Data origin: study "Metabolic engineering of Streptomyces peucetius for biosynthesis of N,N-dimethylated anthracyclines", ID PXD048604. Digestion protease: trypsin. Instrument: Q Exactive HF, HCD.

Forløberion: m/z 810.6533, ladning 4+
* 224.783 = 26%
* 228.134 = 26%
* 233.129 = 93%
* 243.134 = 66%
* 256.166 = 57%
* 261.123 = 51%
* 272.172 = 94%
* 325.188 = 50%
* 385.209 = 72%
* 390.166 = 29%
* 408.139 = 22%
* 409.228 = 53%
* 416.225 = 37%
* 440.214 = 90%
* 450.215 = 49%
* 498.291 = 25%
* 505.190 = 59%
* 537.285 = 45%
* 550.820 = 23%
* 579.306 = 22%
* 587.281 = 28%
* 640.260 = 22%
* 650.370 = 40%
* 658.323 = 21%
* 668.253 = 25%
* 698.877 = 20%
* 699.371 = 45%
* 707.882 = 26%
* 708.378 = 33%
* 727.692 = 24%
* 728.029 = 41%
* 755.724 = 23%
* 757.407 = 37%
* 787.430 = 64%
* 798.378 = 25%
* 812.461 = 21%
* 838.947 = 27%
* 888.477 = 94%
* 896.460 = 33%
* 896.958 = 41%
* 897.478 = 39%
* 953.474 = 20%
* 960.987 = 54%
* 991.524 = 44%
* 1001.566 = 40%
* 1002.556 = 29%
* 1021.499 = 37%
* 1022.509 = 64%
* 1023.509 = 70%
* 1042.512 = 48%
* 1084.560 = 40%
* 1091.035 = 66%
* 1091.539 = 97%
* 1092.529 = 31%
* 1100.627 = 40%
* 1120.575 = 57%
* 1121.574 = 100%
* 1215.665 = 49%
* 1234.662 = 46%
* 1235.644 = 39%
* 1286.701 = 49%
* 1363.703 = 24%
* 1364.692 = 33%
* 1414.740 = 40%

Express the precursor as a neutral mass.
Neutral mass: 3238.584 Da; formula: (m/z − 1.00728) × 4.

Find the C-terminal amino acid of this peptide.
Arginine, symbol R.

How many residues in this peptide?
29 residues.

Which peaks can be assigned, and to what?
272.172 y2, 409.228 y3, 537.285 y4, 650.370 y5, 787.430 y6, 888.477 y7, 1001.566 y8, 1100.627 y9, 550.820 y9²⁺, 1215.665 y10, 1286.701 y11, 1414.740 y12, 707.882 y12²⁺, 757.407 y13²⁺, 838.947 y14²⁺, 896.460 y15²⁺, 960.987 y16²⁺, 1042.512 y17²⁺, 1091.035 y18²⁺, 727.692 y18³⁺, 1022.509 b28³⁺, 698.877 y12-H2O²⁺, 699.371 y12-NH3²⁺, 325.188 int. PNL, 390.166 int. PYE, 408.139 int. YED, 440.214 int. PNLD, 505.190 int. PYED, 587.281 int. PNLDF, 658.323 int. PNLDFA, 668.253 int. PYEDY, 708.378 y12²⁺ 13C, 728.029 y18³⁺ 13C, 896.958 y15²⁺ 13C, 1091.539 y18²⁺ 13C

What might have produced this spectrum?
AAPNLDFAGTTPYEDYVQADVLTHLQHPR (prob. 99%)

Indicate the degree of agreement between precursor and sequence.
The theoretical value, m/z 810.6494, yields a relative error of +4.9 ppm.

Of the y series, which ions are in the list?
y2, y3, y4, y5, y6, y7, y8, y9, y10, y11, y12, y13, y14, y15, y16, y17 and y18.

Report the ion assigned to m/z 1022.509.
m/z 1022.509 corresponds to b28³⁺, i.e. the first 28 residues (AAPNLDFAGTTPYEDYVQADVLTHLQHP), charge 3+.

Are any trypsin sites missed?
Count: 0.